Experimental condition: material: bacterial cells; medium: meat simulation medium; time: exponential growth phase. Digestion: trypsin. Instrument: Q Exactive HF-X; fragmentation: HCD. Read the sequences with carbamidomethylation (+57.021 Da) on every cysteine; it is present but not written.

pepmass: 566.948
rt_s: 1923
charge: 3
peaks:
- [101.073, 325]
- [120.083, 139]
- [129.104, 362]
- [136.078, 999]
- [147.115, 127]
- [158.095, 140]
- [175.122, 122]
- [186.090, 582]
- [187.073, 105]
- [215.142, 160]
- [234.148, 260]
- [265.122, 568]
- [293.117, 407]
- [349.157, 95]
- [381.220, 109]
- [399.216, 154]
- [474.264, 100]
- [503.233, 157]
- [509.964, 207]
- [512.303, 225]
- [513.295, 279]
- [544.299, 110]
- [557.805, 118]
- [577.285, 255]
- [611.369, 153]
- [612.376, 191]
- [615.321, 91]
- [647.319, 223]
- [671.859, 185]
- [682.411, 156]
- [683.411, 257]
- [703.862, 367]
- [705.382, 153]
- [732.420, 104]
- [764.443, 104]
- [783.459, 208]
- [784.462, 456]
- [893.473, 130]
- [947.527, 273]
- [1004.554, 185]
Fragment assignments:
136.08 immonium Y
158.10 y1-NH3
175.12 y1
265.12 a2
293.12 b2
577.29 y5
615.32 y12-CH4SO++
647.32 y12++
671.86 y13-CH4SO++
703.86 y13++
705.38 y6
783.46 y8-CH4SO
Match: YELSEETAAKPASM(ox)R 90%
Formula: C71H115N19O27S; Matched intensity: 40%; Bond coverage: 5 of 14